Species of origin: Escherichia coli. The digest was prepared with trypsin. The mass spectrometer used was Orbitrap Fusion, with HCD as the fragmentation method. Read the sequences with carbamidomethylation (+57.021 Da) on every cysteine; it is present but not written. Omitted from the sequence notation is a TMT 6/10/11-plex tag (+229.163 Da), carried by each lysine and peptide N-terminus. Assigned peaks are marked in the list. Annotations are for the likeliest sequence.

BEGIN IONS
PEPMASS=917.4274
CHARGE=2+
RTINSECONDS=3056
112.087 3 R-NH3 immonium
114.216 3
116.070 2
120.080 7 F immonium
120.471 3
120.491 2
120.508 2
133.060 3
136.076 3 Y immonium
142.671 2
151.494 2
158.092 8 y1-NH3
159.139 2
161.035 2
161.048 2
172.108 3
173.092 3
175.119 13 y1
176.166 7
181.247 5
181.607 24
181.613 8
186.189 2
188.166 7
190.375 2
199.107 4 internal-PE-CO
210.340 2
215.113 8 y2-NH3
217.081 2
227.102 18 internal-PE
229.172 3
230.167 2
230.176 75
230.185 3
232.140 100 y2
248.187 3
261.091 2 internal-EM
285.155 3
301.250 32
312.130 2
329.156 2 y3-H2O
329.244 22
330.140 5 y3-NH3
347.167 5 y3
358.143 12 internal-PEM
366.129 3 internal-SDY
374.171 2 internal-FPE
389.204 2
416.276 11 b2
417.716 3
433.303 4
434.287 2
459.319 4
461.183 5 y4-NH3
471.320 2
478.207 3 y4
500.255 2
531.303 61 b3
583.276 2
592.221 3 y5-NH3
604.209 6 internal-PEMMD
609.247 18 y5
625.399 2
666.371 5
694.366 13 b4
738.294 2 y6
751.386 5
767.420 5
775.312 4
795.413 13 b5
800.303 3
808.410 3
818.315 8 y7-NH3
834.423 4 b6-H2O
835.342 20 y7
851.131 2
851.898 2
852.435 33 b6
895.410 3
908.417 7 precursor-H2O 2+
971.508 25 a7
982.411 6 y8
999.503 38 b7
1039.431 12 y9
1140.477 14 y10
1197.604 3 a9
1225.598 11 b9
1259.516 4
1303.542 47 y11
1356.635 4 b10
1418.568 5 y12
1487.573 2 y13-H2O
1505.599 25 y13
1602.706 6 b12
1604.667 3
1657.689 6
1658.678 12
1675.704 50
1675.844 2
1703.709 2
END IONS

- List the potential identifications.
  VSDYTGFPEMMDGR
Estimated confidence: secure, 99%

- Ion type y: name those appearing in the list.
  y1, y2, y3, y4, y5, y6, y7, y8, y9, y10, y11, y12 and y13.

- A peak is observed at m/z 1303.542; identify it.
  m/z 1303.542 is labelled y11, which refers to the last 11 residues (YTGFPEMMDGR), charge 1+.

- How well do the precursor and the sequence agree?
  The expected m/z is 917.4211, making the error +6.9 ppm.